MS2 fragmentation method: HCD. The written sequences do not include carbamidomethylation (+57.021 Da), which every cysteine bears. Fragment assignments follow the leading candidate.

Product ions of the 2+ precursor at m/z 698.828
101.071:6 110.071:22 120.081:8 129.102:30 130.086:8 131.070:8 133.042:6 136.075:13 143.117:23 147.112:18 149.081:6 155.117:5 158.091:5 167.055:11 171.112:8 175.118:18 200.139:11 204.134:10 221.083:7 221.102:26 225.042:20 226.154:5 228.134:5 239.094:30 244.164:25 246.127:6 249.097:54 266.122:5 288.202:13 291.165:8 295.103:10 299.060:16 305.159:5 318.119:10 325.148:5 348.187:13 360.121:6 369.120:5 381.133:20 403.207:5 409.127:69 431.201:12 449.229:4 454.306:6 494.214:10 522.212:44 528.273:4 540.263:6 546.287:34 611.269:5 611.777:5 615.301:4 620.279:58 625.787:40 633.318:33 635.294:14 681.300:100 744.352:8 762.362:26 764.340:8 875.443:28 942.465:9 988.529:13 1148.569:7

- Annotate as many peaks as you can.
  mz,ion
409.13,b3
249.10,b2
522.21,b4
546.29,y6
633.32,y7
129.10,y1-18
875.44,y9
221.10,a2
762.36,y8
110.07,imm H
381.13,a3
147.11,y1
635.29,b5
348.19,y4
988.53,y10
494.21,a4
204.13,y2
744.35,y8-18
130.09,y1-17
291.17,y3
764.34,b6
101.07,imm Q
133.04,imm C(cam)
615.30,y7-18
528.27,y6-18
449.23,y5

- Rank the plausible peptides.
  (-17.03)-QHCLLESPTGSGK, probability 0.99